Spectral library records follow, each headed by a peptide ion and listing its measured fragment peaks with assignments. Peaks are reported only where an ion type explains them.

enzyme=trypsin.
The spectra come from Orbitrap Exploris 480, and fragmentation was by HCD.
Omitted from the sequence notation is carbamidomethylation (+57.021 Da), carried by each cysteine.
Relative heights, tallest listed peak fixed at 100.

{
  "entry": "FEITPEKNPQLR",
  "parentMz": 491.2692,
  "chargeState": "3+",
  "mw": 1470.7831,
  "mz": [101.071,102.055,120.081,171.113,175.119,187.144,199.108,215.139,226.118,227.103,240.134,243.134,249.123,257.162,258.145,277.119,288.201,355.199,378.229,390.203,416.262,433.746,442.750,456.246,469.241,482.766,513.315,532.795,541.802,570.291,589.339,589.835,598.343,610.332,627.359,653.861,662.865,755.454,884.497,981.549,1082.606],
  "h": [3,10,100,3,7,12,7,16,2,10,4,3,56,8,2,50,2,7,7,4,2,2,4,2,6,8,34,6,42,2,4,6,16,2,23,9,15,18,10,28,2],
  "ann": ["imm. Q","imm. E","imm. F","TP-CO internal","y1","IT-CO internal","TP internal","IT internal","PQ internal","PE internal","EK-H2O internal","EI internal","a2","y4 2+","EK internal","b2","y2","PEK internal","y6 2+","b3","y3","y7-H2O 2+","y7 2+","TPEK internal","PEKN internal","y8-NH3 2+","y4","y9-H2O 2+","y9 2+","b5-H2O","y10-H2O 2+","y10-NH3 2+","y10 2+","y5-NH3","y5","y11-H2O 2+","y11 2+","y6","y7","y8","y9"]
}
Estimated confidence: 0.99

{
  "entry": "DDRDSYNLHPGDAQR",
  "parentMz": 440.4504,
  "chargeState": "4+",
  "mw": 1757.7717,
  "mz": [110.071,136.076,175.119,322.162,365.194,374.216,390.693,502.188,504.256,546.265,561.229,571.210,589.222,643.316,780.374],
  "h": [53,93,10,15,15,12,16,10,29,11,9,11,37,100,9],
  "ann": ["imm. H","imm. Y","y1","y6 2+","NLH internal","y3","y7 2+","b4","y9 2+","y5","a5","b5-H2O","b5","y6","y7"]
}
Estimated confidence: 0.99

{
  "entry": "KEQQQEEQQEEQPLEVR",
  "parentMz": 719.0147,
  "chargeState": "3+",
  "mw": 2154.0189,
  "mz": [101.071,102.055,175.119,240.098,240.133,241.080,257.125,258.107,259.091,274.188,307.187,403.231,514.736,578.766,613.368,724.407,741.427,771.360,870.470,872.409,883.383,900.406,999.512,1028.468,1110.544,1127.572,1156.527],
  "h": [34,46,12,20,12,14,9,16,12,20,19,12,9,9,100,7,33,8,40,8,9,25,37,18,7,18,8],
  "ann": ["imm. Q","imm. E","y1","EQ-H2O internal","b2-H2O","EE-H2O internal","QQ internal","EQ internal","EE internal","y2","y5 2+","y3","b8 2+","b9 2+","y5","y6-NH3","y6","b6","y7","a7","b7-NH3","b7","y8","b8","y9-NH3","y9","b9"]
}
Estimated confidence: 0.99